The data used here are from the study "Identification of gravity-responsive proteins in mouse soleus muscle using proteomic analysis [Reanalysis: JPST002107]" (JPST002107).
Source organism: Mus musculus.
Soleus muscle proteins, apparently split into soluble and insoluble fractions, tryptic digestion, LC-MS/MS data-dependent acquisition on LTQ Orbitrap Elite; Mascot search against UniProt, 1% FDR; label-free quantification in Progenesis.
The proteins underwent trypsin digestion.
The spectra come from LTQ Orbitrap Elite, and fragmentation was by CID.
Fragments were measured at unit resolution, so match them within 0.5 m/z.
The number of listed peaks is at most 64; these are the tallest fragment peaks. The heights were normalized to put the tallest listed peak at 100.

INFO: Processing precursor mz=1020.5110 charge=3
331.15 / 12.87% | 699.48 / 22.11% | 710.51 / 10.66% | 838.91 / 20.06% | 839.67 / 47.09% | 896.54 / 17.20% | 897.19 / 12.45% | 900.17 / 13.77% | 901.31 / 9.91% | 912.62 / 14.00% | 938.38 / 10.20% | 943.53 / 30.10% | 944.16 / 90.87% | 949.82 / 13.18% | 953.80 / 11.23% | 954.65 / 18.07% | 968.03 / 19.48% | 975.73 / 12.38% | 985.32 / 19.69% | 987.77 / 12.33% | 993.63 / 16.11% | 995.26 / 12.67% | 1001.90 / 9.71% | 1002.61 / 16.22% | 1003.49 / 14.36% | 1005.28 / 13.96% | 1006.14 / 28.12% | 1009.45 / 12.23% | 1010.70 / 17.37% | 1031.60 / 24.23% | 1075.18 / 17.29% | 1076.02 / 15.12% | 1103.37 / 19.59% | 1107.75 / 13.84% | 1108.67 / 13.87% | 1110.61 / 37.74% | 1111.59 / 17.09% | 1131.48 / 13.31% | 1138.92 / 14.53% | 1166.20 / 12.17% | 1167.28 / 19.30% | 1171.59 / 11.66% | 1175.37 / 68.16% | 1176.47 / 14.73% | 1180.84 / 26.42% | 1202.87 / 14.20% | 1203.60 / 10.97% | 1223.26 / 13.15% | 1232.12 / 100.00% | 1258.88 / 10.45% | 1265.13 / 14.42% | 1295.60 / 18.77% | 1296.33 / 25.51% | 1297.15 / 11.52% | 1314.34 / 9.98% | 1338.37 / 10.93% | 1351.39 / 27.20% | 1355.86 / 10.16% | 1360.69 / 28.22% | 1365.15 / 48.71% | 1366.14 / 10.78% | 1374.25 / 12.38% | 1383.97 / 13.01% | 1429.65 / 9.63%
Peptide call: VLQQKLEAIEDDSGRETDSSSAPAVTPSK with an M+1 precursor [less likely]
Precursor neutral mass: 3058.511 Da (M+1 peak)
Peak annotations: 331.15 = y3, 699.48 = y7, 710.51 = b6, 838.91 = y17^2, 896.54 = y18^2, 949.82 = y27^3, 1031.60 = y11, 1075.18 = y21^2, 1110.61 = y22^2, 1175.37 = y23^2, 1180.84 = b22^2, 1295.60 = y25^2, 1314.34 = b25^2, 1355.86 = b26-H2O^2, 1365.15 = b26^2